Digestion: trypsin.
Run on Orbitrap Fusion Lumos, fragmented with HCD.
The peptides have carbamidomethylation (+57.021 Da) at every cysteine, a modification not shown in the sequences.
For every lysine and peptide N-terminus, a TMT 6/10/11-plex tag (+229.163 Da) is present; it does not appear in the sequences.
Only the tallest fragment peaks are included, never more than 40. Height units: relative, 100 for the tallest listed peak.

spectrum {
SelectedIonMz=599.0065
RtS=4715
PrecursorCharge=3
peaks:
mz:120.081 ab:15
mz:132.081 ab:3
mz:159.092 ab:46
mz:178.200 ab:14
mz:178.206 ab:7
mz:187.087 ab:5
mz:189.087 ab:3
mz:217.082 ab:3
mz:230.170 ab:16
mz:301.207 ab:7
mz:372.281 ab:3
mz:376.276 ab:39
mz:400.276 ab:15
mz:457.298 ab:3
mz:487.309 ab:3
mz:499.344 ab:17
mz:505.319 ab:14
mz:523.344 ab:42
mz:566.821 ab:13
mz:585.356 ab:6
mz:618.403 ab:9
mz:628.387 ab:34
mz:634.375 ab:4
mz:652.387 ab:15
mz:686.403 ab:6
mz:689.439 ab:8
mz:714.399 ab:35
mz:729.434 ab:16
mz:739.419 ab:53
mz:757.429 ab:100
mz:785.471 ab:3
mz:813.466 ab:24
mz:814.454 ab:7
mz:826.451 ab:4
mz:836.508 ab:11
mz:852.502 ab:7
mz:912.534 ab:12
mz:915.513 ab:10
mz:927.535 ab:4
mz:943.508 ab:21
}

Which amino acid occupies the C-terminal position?
K = lysine.

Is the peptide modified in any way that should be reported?
No, none to report.

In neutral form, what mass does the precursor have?
1793.998 Da. Working: subtract the proton mass 1.00728 from the m/z, then multiply by 3.

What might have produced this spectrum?
AVVEEWLSEFK
Match probability: 0.99
Other possibilities: none close

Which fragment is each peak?
- y1, 376.28
- y2, 523.34
- y3, 652.39
- y4, 739.42
- y5, 852.50
- b1, 301.21
- b2, 400.28
- b3, 499.34
- b4, 628.39
- b5, 757.43
- b6, 943.51
- y3-18, 634.38
- a2, 372.28
- a5, 729.43
- a6, 915.51
- int(SE-28), 189.09
- int(SE), 217.08
- imm(F), 120.08
- imm(W), 159.09
- intact tag, 230.17

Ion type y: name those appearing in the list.
y1, y2, y3, y4 and y5.

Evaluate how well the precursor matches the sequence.
With a calculated m/z of 599.0063, the error comes to +0.4 ppm.

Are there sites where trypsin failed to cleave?
There are none.

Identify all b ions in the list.
b1, b2, b3, b4, b5 and b6.